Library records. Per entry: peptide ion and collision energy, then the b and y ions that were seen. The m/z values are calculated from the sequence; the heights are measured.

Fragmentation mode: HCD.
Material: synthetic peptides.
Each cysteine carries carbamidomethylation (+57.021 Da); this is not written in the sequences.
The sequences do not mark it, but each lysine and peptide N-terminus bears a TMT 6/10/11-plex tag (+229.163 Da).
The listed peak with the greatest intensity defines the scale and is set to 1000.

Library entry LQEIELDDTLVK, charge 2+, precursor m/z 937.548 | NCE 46
343.25 1000 b1;
376.28 670 y1;
471.31 790 b2;
475.34 230 y2;
588.43 70 y3;
600.36 860 b3;
689.48 80 y4;
713.44 220 b4;
804.50 30 y5;
842.48 230 b5;
919.53 10 y6;
955.57 30 b6;
1070.59 60 b7;
1185.62 80 b8;
1286.67 10 b9

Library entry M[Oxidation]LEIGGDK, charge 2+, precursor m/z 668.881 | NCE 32
376.28 1000 y1;
377.21 260 b1;
490.29 110 b2;
491.30 60 y2;
548.32 120 y3;
605.35 630 y4;
619.33 230 b3;
718.43 490 y5;
732.42 140 b4;
789.44 30 b5;
846.46 30 b6;
847.47 270 y6;
960.56 390 y7;
961.49 270 b7

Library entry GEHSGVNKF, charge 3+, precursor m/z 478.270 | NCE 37
166.09 70 y1;
277.15 560 b3^2+;
287.19 60 b1;
320.67 380 b4^2+;
349.18 500 b5^2+;
398.71 80 b6^2+;
416.23 1000 b2;
455.73 70 b7^2+;
509.29 20 y7^2+;
523.34 320 y2;
553.29 330 b3;
637.39 890 y3;
640.33 80 b4;
697.35 190 b5;
736.46 150 y4;
793.48 240 y5;
796.42 40 b6;
880.51 160 y6;
910.46 20 b7